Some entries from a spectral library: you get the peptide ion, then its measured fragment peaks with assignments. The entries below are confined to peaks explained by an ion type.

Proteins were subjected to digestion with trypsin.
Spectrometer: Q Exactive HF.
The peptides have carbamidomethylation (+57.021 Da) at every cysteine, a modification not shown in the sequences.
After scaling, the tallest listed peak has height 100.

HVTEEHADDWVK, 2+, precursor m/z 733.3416
	110.072 = 76 Imm-H
	129.103 = 19 y1-H2O
	130.087 = 12 y1-NH3
	147.113 = 21 y1
	159.092 = 14 Imm-W
	209.140 = 100 a2
	237.135 = 75 b2
	246.182 = 13 y2
	432.263 = 8 y3
	460.195 = 3 b8²⁺
	497.199 = 4 internal-TEEH
	517.714 = 43 b9²⁺
	547.291 = 6 y4
	596.270 = 4 b5
	610.754 = 5 b10²⁺
	615.276 = 6 y10²⁺
	662.317 = 5 y5
	724.830 = 6 parent-NH3²⁺
	870.402 = 8 y7
	919.383 = 4 b8
	999.454 = 8 y8
	1034.423 = 14 b9
	1229.546 = 41 y10
	1328.605 = 10 y11
Reliability: 0.99

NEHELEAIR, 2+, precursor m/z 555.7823
	84.045 = 16 Imm-E-H2O
	86.097 = 68 Imm-L/I
	87.056 = 8 a1
	102.056 = 26 Imm-E
	110.072 = 100 Imm-H
	112.087 = 6 Imm-R-NH3
	157.109 = 3 y1-H2O
	158.093 = 12 y1-NH3
	175.119 = 47 y1
	216.098 = 20 a2
	226.082 = 8 b2-H2O
	239.114 = 10 internal-EH-CO
	244.093 = 9 b2
	249.098 = 20 internal-EH-H2O
	267.109 = 25 internal-EH
	271.177 = 6 y2-NH3
	288.204 = 7 y2
	359.241 = 19 y3
	363.143 = 16 b3-H2O
	364.129 = 5 b3-NH3
	381.152 = 15 b3
	434.239 = 74 y7²⁺
	488.285 = 21 y4
	489.756 = 7 y8-H2O²⁺
	490.263 = 8 y8-H2O²⁺+i
	493.169 = 4 b4-NH3
	498.756 = 4 y8²⁺
	510.197 = 7 b4
	547.268 = 16 parent-NH3²⁺
	601.369 = 53 y5
	712.402 = 6 y6-H2O
	730.410 = 68 y6
	752.321 = 3 b6
	867.472 = 27 y7
Reliability: 0.99

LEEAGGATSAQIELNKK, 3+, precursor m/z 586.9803
	129.066 = 7 internal-AG
	129.103 = 21 y1-H2O
	130.086 = 5 y1-NH3
	141.066 = 6 internal-SA-H2O
	147.113 = 13 y1
	155.082 = 7 internal-AT-H2O
	159.077 = 2 internal-SA
	171.076 = 5 internal-TS-H2O
	173.093 = 14 internal-AT
	183.077 = 10 internal-EA-H2O
	186.088 = 17 internal-AGG
	189.087 = 2 internal-TS
	200.104 = 4 internal-AQ
	201.088 = 6 internal-EA
	212.103 = 10 internal-GAT-H2O
	215.139 = 100 a2
	225.124 = 3 b2-H2O
	230.113 = 3 internal-GAT
	231.097 = 6 internal-EE-CO
	241.082 = 8 internal-EE-H2O
	243.134 = 61 b2
	257.126 = 5 internal-AGGA
	259.093 = 9 internal-EE
	269.125 = 14 internal-SAQ-H2O
	275.209 = 9 y2
	287.135 = 8 internal-SAQ
	312.121 = 5 internal-EEA-H2O
	315.130 = 4 internal-EAGG
	330.130 = 3 internal-EEA
	354.167 = 3 b3-H2O
	372.177 = 10 b3
	372.225 = 4 y3-NH3
	388.184 = 4 internal-TSAQ
	389.251 = 16 y3
	427.761 = 2 y7-H2O²⁺
	428.255 = 3 y7-NH3²⁺
	472.285 = 3 y8²⁺
	502.335 = 16 y4
	515.802 = 5 y9²⁺
	566.324 = 11 y10²⁺
	592.836 = 3 y11-H2O²⁺
	601.842 = 3 y11²⁺
	602.344 = 3 y11²⁺+i
	613.367 = 4 y5-H2O
	614.357 = 3 y5-NH3
	630.352 = 4 y12²⁺
	631.378 = 24 y5
	650.357 = 2 y13-NH3²⁺
	658.862 = 13 y13²⁺
	694.380 = 7 y14²⁺
	694.887 = 8 y14²⁺+i
	744.465 = 20 y6
	749.897 = 5 y15-H2O²⁺
	758.904 = 4 y15²⁺
	854.514 = 4 y7-H2O
	855.495 = 9 y7-NH3
	872.523 = 13 y7
	926.536 = 3 y8-NH3
	943.561 = 18 y8
	1013.558 = 5 y9-NH3
	1030.590 = 25 y9
	1114.620 = 4 y10-NH3
	1131.640 = 18 y10
	1202.670 = 2 y11
	1259.698 = 2 y12
	1260.708 = 3 y12+i
	1316.714 = 5 y13
Reliability: 0.99

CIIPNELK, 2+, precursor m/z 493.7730
	70.066 = 14 Imm-P
	84.045 = 5 Imm-E-H2O
	84.082 = 5 Imm-K-NH3
	86.097 = 56 Imm-L/I
	87.056 = 2 Imm-N
	102.056 = 9 Imm-E
	129.103 = 8 y1-H2O
	130.087 = 4 y1-NH3
	133.043 = 14 a1
	147.113 = 10 y1
	183.149 = 2 internal-IP-CO
	211.144 = 2 internal-IP
	212.104 = 10 internal-PN
	215.139 = 2 internal-EL-CO
	242.187 = 1 y2-H2O
	243.135 = 3 internal-EL
	244.094 = 2 internal-NE
	246.128 = 100 a2
	256.112 = 2 b2-H2O
	260.197 = 7 y2
	274.123 = 31 b2
	300.672 = 2 y5²⁺
	325.187 = 1 internal-IPN
	341.147 = 22 internal-PNE
	357.176 = 2 internal-NEL
	371.229 = 4 y3-H2O
	387.208 = 2 b3
	389.239 = 3 y3
	454.230 = 15 internal-IPNE
	486.260 = 1 y4-NH3
	503.285 = 4 y4
	582.323 = 1 y5-H2O
	583.307 = 2 y5-NH3
	600.335 = 35 y5
	695.413 = 1 y6-H2O
	713.421 = 18 y6
Reliability: 0.99

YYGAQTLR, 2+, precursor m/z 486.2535
	84.045 = 1 Imm-Q-NH3
	86.097 = 9 Imm-L/I
	101.072 = 3 Imm-Q
	112.087 = 1 Imm-R-NH3
	136.076 = 100 Imm-Y
	158.093 = 1 y1-NH3
	175.119 = 8 y1
	221.093 = 2 internal-YG
	257.126 = 1 internal-GAQ
	271.177 = 1 y2-NH3
	288.204 = 1 y2
	299.139 = 24 a2
	327.135 = 2 b2
	358.174 = 1 internal-GAQT
	372.226 = 1 y3-NH3
	384.157 = 1 b3
	389.251 = 2 y3
	500.284 = 1 y4-NH3
	517.311 = 3 y4
	588.346 = 3 y5
	628.346 = 2 y6-NH3
	645.369 = 40 y6
	808.433 = 11 y7
Reliability: 0.99

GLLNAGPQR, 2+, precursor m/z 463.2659
	70.066 = 11 Imm-P
	84.045 = 3 Imm-Q-NH3
	86.097 = 100 Imm-L/I
	87.056 = 2 Imm-N
	101.072 = 7 Imm-Q
	112.088 = 1 Imm-R-NH3
	143.118 = 57 a2
	171.113 = 22 b2
	175.119 = 9 y1
	199.181 = 1 internal-LL-CO
	200.140 = 2 internal-LN-CO
	226.119 = 2 internal-PQ
	227.176 = 1 internal-LL
	228.135 = 8 internal-LN
	243.110 = 4 internal-NAG
	266.188 = 1 b3-H2O
	284.197 = 3 b3
	286.152 = 1 y2-NH3
	303.178 = 4 y2
	321.670 = 1 y6²⁺
	356.193 = 2 internal-LNAG
	382.221 = 1 y3-H2O
	383.205 = 8 y3-NH3
	400.231 = 40 y3
	511.262 = 5 y5-NH3
	528.291 = 11 y5
	625.307 = 4 y6-NH3
	642.333 = 28 y6
	738.388 = 3 y7-NH3
	755.417 = 21 y7
Reliability: 0.99